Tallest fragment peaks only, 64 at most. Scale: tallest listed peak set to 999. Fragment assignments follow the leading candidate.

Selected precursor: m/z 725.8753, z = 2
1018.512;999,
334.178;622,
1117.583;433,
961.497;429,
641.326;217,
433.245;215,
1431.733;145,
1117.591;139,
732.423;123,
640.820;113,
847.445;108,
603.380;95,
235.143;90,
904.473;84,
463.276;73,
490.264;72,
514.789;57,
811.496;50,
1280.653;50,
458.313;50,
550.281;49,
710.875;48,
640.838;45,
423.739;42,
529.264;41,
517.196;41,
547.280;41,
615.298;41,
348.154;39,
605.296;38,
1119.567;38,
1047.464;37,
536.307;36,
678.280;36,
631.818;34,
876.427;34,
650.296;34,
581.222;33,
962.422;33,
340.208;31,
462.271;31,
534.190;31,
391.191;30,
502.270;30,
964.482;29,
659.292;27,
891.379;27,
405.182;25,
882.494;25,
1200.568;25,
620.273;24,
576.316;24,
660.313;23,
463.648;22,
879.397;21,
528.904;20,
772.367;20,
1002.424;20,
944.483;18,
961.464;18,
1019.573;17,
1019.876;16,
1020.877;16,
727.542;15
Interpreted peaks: {"603.380": "y(5)", "732.423": "y(6) +E", "847.445": "y(7) +D", "904.473": "y(8) +G", "961.497": "y(9) +G", "1018.512": "y(10) +G", "1117.583": "y(11) +V", "1280.653": "y(12) +Y", "640.820": "y(12)++", "334.178": "b(3) +GIY", "433.245": "b(4) +V", "490.264": "b(5) +G", "547.280": "b(6) +G", "944.483": "y(9)-NH3", "550.281": "y(11)-H2O++", "631.818": "y(12)-H2O++", "462.271": "a(5)"}
First choice: GIYVGGGDETTLLR, 99%
PTMs: none | Calculated mass: 1449.7464 Da | Share of listed intensity explained: 64% | Bond coverage: 8 of 13 | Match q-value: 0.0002 | Protein's organism: Caulobacter vibrioides | Observed mass: 1449.736 Da

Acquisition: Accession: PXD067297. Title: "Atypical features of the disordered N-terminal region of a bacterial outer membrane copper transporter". Origin (species): Caulobacter vibrioides NA1000. Sample conditions: strain: NA1000; medium: PYE. The proteins were cleaved with trypsin. The instrument in this experiment was timsTOF Pro.